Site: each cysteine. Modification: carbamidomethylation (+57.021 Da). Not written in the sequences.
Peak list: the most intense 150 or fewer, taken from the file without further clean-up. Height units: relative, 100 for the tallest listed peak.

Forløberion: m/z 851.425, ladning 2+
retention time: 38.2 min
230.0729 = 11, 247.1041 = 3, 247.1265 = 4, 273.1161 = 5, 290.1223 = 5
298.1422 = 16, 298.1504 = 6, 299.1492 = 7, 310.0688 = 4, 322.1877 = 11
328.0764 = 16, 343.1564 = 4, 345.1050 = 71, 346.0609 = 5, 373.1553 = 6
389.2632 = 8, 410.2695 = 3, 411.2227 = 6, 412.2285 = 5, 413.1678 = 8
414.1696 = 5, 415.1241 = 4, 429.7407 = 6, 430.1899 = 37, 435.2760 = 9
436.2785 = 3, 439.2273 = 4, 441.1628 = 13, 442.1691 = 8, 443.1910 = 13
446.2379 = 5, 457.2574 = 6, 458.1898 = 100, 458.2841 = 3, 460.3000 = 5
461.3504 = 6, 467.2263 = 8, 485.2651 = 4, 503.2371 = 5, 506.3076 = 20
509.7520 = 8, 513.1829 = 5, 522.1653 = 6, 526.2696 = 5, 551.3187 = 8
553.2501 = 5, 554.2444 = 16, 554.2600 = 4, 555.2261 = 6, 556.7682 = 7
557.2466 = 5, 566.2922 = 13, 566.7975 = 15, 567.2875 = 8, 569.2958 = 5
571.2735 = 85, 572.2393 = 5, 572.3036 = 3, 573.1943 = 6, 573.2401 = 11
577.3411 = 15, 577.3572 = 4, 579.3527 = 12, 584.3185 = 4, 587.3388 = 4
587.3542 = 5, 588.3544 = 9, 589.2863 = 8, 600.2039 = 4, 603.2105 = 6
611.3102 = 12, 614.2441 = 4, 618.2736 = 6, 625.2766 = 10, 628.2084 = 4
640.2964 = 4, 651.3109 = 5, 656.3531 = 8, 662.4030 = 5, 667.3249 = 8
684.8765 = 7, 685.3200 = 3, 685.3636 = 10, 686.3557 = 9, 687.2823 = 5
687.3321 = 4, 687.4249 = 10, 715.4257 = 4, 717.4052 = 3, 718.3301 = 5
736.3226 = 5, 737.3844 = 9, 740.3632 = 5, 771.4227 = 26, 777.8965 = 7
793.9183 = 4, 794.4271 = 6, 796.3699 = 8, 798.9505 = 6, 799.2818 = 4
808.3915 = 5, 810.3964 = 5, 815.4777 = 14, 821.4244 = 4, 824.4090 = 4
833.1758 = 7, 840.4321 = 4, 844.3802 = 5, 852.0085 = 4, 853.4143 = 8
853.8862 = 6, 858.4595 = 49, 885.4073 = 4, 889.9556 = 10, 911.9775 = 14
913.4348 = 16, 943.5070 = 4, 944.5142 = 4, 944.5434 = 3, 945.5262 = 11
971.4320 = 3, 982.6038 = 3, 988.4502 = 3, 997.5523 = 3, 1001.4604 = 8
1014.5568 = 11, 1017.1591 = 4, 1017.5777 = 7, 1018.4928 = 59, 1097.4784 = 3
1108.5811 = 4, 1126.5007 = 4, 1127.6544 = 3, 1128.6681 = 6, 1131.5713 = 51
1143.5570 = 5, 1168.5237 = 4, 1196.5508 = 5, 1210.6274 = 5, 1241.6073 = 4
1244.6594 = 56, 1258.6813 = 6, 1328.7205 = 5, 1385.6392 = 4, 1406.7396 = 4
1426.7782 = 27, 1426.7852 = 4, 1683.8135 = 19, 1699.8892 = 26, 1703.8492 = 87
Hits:
- DNDLILCSGHAALFR (very strong, 99%)
Chemical formula: C73H116N22O23S
Matched intensity: 45%
Backbone bonds with an ion: 13 of 14
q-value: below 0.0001
Source protein: Rieske (2Fe-2S) domain protein (CCNA_00066, A0A0H3C2M9)
Neutral mass: 1700.835 Da
Residues whose order the peaks leave open: F14-R15
Fragment matches: 322.1877 -> y2, 435.2760 -> y3, 506.3076 -> y4, 577.3411 -> y5, 771.4227 -> y7, 858.4595 -> y8, 429.7407 -> y8²⁺, 1018.4928 -> y9, 509.7520 -> y9²⁺, 1131.5713 -> y10, 566.2922 -> y10²⁺, 1244.6594 -> y11, 793.9183 -> y14²⁺, 230.0729 -> b2, 345.1050 -> b3, 458.1898 -> b4, 571.2735 -> b5, 844.3802 -> b7, 988.4502 -> b9, 1196.5508 -> b11, 1001.4604 -> y9-NH3, 328.0764 -> b3-NH3, 441.1628 -> b4-NH3, 554.2444 -> b5-NH3, 667.3249 -> b6-NH3, 971.4320 -> b9-NH3, 625.2766 -> b12-H2O²⁺, 436.2785 -> y3 iso1, 442.1691 -> b4-NH3 iso1, 566.7975 -> y10²⁺ iso1, 794.4271 -> y14²⁺ iso1

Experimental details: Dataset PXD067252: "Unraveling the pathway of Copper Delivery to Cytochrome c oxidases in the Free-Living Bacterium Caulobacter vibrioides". Material from Caulobacter vibrioides NA1000 was analysed. The sample: strain: NA1000; material: whole cells. Proteins were proteolysed with trypsin. The instrument used was timsTOF Pro.